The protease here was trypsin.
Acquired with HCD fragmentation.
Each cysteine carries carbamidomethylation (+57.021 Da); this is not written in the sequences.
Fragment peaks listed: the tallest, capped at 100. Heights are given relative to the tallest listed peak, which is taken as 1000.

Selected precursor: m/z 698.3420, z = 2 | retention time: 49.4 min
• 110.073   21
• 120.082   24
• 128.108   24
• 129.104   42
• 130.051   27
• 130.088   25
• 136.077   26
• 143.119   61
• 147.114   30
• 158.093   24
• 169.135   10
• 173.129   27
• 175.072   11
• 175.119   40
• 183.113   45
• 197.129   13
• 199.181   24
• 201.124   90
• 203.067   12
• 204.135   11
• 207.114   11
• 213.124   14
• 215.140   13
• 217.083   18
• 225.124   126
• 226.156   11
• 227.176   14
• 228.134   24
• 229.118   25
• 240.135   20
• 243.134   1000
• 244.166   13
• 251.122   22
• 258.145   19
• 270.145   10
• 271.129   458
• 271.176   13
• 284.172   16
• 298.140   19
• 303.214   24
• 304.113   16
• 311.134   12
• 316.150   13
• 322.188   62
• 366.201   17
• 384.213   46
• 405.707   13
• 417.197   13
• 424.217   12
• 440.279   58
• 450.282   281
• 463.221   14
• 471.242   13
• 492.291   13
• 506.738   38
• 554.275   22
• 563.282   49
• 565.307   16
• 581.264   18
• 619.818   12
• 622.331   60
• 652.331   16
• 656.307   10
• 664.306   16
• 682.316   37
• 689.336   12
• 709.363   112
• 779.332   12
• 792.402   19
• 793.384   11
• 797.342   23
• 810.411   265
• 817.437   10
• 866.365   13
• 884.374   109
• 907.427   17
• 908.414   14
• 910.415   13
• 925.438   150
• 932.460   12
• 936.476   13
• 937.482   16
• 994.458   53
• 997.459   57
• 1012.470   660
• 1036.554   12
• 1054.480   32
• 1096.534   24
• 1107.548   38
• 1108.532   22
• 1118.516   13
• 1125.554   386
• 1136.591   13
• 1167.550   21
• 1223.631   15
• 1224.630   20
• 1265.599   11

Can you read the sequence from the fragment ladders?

The precursor, m/z 698.3420 with charge state 2+, has neutral mass 1394.669 Da.

Here is the y series, read from the C-terminus and starting from water plus a proton (19.018):
y1 147.114: +128.096 = K
y2 303.214: +156.100 = R
y3 450.282: +147.068 = F
y4 565.307: +115.025 = D
y5 622.331: +57.024 = G
y6 709.363: +87.032 = S
y7 810.411: +101.048 = T
y8 925.438: +115.027 = D
y9 1012.470: +87.032 = S
y10 1125.554: +113.084 = L/I
From the final y ion to the whole peptide (MH+): 270.12 = residues not identified by this step

The b series is read from the N-terminus and starts from a proton (1.007):
b(n) 271.129: +270.122 = residues not identified by this step
b(n) 384.213: +113.084 = L/I
b(n) 471.242: +87.029 = S

Sequence with mass gaps: [270.122 Da]LSDTSGDFRK. Leu and Ile weigh the same, so both are written L.

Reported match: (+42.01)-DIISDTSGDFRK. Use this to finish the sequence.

- (+42.01)-DI: calculated 270.122, observed 270.122
Whole peptide: calculated 1394.668 Da, measured 1394.669.

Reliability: 99%
What each peak is:
| m/z | ion |
|---|---|
| 120.082 | imm. F |
| 129.104 | y1-18 |
| 130.051 | a1 |
| 130.088 | y1-17 |
| 147.114 | y1 |
| 173.129 | int IS-28 |
| 175.072 | int SD-28 |
| 183.113 | int IS-18 |
| 199.181 | int II-28 |
| 201.124 | int IS |
| 203.067 | int SD |
| 217.083 | int DT |
| 227.176 | int II |
| 243.134 | a2 |
| 271.129 | b2 |
| 298.140 | int ISD-18 |
| 303.214 | y2 |
| 304.113 | int SDT |
| 316.150 | int ISD |
| 366.201 | b3-18 |
| 384.213 | b3 |
| 405.707 | y7^2 |
| 417.197 | int ISDT |
| 450.282 | y3 |
| 463.221 | y8^2 |
| 471.242 | b4 |
| 506.738 | y9^2 |
| 554.275 | y10-18^2 |
| 563.282 | y10^2 |
| 565.307 | y4 |
| 619.818 | y11^2 |
| 622.331 | y5 |
| 689.336 | p-18^2 |
| 709.363 | y6 |
| 792.402 | y7-18 |
| 793.384 | y7-17 |
| 810.411 | y7 |
| 907.427 | y8-18 |
| 908.414 | y8-17 |
| 925.438 | y8 |
| 994.458 | y9-18 |
| 1012.470 | y9 |
| 1107.548 | y10-18 |
| 1108.532 | y10-17 |
| 1125.554 | y10 |